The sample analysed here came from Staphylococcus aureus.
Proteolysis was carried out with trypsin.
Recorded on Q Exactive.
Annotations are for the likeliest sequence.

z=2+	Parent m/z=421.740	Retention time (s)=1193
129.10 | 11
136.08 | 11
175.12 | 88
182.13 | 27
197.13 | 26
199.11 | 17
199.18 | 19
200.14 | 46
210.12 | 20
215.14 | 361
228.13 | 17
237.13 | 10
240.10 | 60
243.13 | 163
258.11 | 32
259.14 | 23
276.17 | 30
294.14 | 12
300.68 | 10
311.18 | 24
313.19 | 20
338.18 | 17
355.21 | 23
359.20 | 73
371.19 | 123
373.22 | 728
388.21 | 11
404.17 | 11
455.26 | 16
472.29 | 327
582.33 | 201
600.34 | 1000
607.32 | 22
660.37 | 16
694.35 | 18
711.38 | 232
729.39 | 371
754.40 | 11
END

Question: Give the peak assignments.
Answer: 175.12: y1; 197.13: internal-VP; 199.11: internal-PT; 215.14: a2; 228.13: y4-NH3^2+; 240.10: internal-EQ-H2O; 243.13: b2; 258.11: internal-EQ; 259.14: y2-NH3; 276.17: y2; 300.68: y5^2+; 355.21: y3-H2O; 371.19: b3; 373.22: y3; 455.26: y4-NH3; 472.29: y4; 582.33: y5-H2O; 600.34: y5; 711.38: y6-H2O; 729.39: y6

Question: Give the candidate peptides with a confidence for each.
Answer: LEQVPTR (confident, 99%)